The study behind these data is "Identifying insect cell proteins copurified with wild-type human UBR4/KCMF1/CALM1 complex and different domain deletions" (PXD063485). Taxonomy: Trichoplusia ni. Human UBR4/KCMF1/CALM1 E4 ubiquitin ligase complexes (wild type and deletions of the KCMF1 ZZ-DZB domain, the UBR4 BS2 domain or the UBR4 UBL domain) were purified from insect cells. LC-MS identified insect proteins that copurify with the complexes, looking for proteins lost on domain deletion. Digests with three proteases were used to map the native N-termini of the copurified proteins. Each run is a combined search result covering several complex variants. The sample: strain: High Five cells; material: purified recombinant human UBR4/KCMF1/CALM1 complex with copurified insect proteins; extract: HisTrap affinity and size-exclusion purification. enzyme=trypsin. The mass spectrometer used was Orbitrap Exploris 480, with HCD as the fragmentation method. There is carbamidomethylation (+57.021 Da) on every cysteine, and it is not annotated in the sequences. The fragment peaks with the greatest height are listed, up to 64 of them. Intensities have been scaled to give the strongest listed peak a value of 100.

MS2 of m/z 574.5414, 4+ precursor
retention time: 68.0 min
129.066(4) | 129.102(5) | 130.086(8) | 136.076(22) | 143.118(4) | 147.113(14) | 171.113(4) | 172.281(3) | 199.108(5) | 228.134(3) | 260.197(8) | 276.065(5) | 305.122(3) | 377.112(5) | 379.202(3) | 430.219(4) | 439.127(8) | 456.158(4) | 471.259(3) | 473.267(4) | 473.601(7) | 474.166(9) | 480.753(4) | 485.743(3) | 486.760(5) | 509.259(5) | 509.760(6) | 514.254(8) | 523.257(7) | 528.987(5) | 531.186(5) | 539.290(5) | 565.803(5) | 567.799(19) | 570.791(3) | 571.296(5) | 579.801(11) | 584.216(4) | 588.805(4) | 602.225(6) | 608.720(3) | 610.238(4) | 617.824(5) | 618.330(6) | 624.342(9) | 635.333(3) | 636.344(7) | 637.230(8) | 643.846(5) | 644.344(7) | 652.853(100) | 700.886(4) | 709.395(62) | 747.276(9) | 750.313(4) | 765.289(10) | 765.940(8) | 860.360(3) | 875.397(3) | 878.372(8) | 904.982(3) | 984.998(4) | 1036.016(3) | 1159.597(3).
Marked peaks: y1 at 147.11 | y2 at 260.20 | y8++ at 539.29 | y9++ at 567.80 | y10++ at 624.34 | y11++ at 652.85 | y12++ at 709.40 | y12+++ at 473.27 | y13++ at 765.94 | y15++ at 904.98 | y16++ at 985.00 | b2 at 129.07 | b6 at 602.23 | b7 at 765.29 | b8 at 878.37 | y1-H2O at 129.10 | y1-NH3 at 130.09 | y11-H2O++ at 643.85 | y11-NH3++ at 644.34 | y12-NH3++ at 700.89 | b6-H2O at 584.22 | b7-H2O at 747.28 | b8-H2O at 860.36 | internal IG-CO at 143.12 | internal IG at 171.11 | internal PT at 199.11 | internal GIG at 228.13 | internal CD at 276.07 | internal TCD at 377.11 | internal CDY at 439.13 | internal PTCD at 474.17 | internal PTCDY at 637.23 | internal PTCDYI at 750.31 | Imm-Y at 136.08
Assignment: AGPTCDYIIGIGHNRHSWIK (prob. 99%)
Chemical formula: C102H155N31O28S
Mass error: -0.6 ppm
Intensity explained: 73%
Cleavages seen: 12 of 19
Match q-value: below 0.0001
Protein's organism: Trichoplusia ni
Neutral mass: 2294.136 Da